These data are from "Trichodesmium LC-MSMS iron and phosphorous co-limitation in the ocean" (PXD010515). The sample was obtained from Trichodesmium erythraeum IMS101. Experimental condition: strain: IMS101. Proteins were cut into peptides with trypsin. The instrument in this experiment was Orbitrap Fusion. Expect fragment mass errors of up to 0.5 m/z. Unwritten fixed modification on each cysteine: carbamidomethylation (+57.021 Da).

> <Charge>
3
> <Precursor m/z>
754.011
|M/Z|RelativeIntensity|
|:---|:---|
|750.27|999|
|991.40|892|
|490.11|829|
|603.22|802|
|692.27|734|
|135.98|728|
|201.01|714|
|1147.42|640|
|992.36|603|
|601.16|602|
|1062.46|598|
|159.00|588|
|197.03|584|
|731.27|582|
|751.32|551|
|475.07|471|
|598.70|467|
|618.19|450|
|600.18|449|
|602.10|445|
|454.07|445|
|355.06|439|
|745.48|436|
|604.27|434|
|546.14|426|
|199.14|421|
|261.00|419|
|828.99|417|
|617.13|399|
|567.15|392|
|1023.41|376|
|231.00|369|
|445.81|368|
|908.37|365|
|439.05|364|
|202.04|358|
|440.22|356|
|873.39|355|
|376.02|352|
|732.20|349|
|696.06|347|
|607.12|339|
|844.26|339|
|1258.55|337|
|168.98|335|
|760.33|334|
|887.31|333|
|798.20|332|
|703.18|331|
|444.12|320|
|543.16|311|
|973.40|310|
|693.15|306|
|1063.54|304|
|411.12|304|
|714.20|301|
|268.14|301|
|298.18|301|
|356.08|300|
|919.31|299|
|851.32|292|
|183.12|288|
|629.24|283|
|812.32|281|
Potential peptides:
1) QNIDM[Oxidation]ILYDDDGTFLNNSR, probability 99%
Modified residues: oxidation on M5
Elemental formula: C95H146N26O36S
Calculated monoisotopic mass: 2259.0114 Da
Explained intensity: 27%
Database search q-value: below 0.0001
Observed mass: 2259.011 Da
Stretches of unproven order: Q1-M5, Y8-D10, N17-R19
Assigned peaks: imm. Y 135.98 | y(3) 376.02 | y(4) 490.11 | b(5)-H2O 600.18 | y(5) 603.22 | b(5) 618.19 | b(6) 731.27 | b(6) iso1 732.20 | y(6) 750.27 | y(6) iso1 751.32 | b(7) 844.26 | y(7) 851.32 | y(8) 908.37 | y(9) 1023.41